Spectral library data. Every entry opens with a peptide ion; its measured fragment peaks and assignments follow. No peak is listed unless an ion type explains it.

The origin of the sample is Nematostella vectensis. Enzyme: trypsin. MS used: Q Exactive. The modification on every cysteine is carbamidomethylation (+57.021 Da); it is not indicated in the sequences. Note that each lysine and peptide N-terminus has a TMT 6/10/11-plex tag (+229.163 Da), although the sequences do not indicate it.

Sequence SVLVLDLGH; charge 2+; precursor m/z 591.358
110.071 73 immonium H
156.076 100 y1
185.164 2 VL-CO internal
195.087 14 y2-H2O
201.122 2 LD-CO internal
213.097 48 y2
213.159 2 VL internal
229.118 5 LD internal
230.169 24 intact tag
308.170 1 y3-H2O
312.226 1 VLV internal
317.201 9 b1
326.181 9 y3
328.186 2 VLD internal
388.274 5 a2
398.260 1 b2-H2O
416.269 18 b2
441.207 3 y4
501.359 4 a3
529.353 38 b3
554.291 2 y5
600.426 4 a4
628.420 41 b4
741.505 12 b5
856.530 58 b6
941.619 2 a7
969.615 6 b7
1026.637 8 b8
Certainty: firm, 99%

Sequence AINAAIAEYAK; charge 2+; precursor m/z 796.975
102.055 3 immonium E
136.075 12 immonium Y
201.086 2 AE internal
228.133 1 IN internal
230.169 100 intact tag
257.123 5 NAA internal
273.211 18 a1
299.170 3 INA internal
301.206 46 b1
376.274 49 y1
386.295 10 a2
414.290 24 b2
447.311 22 y2
500.339 3 a3
528.332 27 b3
571.375 9 a4
599.369 26 b4
610.373 24 y3
642.409 5 a5
653.379 2 b5-NH3
670.406 40 b5
721.407 3 y4-H2O
739.413 14 y4
755.495 3 a6
783.490 28 b6
787.967 4 parent-H2O++
810.452 33 y5
854.527 17 b7
923.536 17 y6
955.576 3 a8
966.544 1 b8-NH3
983.568 20 b8
994.573 17 y7
1065.611 9 y8
1118.632 2 a9
1146.633 9 b9
1162.621 2 y9-NH3
1179.653 16 y9
1217.669 6 b10
1292.737 9 y10
Certainty: firm, 99%

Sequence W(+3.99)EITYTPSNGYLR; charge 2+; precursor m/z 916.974
102.055 3 immonium E
112.087 8 immonium R-NH3
136.075 25 immonium Y
158.092 6 y1-NH3
175.118 55 y1
230.169 100 intact tag
271.175 7 y2-NH3
299.134 4 PSN internal
335.133 3 NGY internal
356.155 6 PSNG internal
420.243 35 b1
508.285 3 y4
521.290 16 a2
549.285 52 b2
605.302 4 y5-NH3
622.328 3 y5
632.302 3 PSNGYL internal
634.372 6 a3
662.368 18 b3
735.421 3 a4
745.406 4 b4-H2O
763.416 17 b4
789.385 7 y7-NH3
806.412 21 y7
898.481 4 a5
907.464 7 y8
926.479 8 b5
1009.513 5 b6-H2O
1027.525 17 b6
1070.518 6 y9
1171.572 13 y10
1284.652 9 y11
1396.675 3 y12-NH3
1413.695 8 y12
Certainty: good, 90%

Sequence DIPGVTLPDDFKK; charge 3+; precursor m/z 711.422
120.079 27 immonium F
230.167 95 intact tag
254.146 9 PGV internal
345.193 92 b1
355.193 9 PGVT internal
376.271 29 y1
430.281 35 a2
458.275 61 b2
468.277 7 PGVTL internal
612.347 16 b4
733.522 4 y2
794.449 12 b6-H2O
812.462 27 b6
828.978 5 y11-H2O++
880.592 81 y3
907.531 4 b7-H2O
925.546 12 b7
978.584 4 y4-NH3
995.616 45 y4
1137.619 7 b9
1207.692 100 y6
1252.649 8 b10
1320.776 10 y7
1421.823 7 y8
1674.963 43 y11
1788.049 5 y12
Certainty: firm, 99%

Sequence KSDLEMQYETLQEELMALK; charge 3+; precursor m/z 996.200
101.070 11 immonium Q
102.054 4 immonium E
104.052 4 immonium M
136.074 11 immonium Y
187.142 5 TL-CO internal
215.136 4 TL internal
230.111 2 QE-CO internal
230.167 42 intact tag
242.147 6 LQ internal
258.105 8 QE internal
293.109 4 YE internal
294.214 2 b1++
343.193 2 TLQ internal
359.248 2 y1-NH3
376.271 64 y1
387.146 5 QEE internal
394.156 5 YET internal
489.354 43 y2
500.230 4 LQEE internal
560.390 58 y3
587.420 6 b1
636.849 2 b7-H2O++
691.428 48 y4
789.477 54 b3
804.511 26 y5
902.559 10 b4
933.552 22 y6
1003.604 8 a5
1031.601 47 b5
1044.581 3 y7-H2O
1062.593 27 y7
1134.645 6 a6
1162.640 35 b6
1172.635 6 y8-H2O
1173.627 10 y8-NH3
1190.650 16 y8
1262.703 22 a7
1290.697 100 b7
1303.736 7 y9
1404.786 5 y10
1425.766 11 a8
1435.749 3 b8-H2O
1453.756 37 b8
1533.811 3 y11
1554.800 9 a9
1565.775 4 b9-NH3
1582.798 67 b9
1655.850 6 a10
1665.834 56 b10-H2O
1683.844 44 b10
1778.912 11 b11-H2O
1796.926 10 b11
1907.965 4 b12-NH3
1924.987 12 b12
2036.002 3 b13-H2O
2054.029 7 b13
2183.065 10 b14
2296.139 3 b15
Certainty: firm, 99%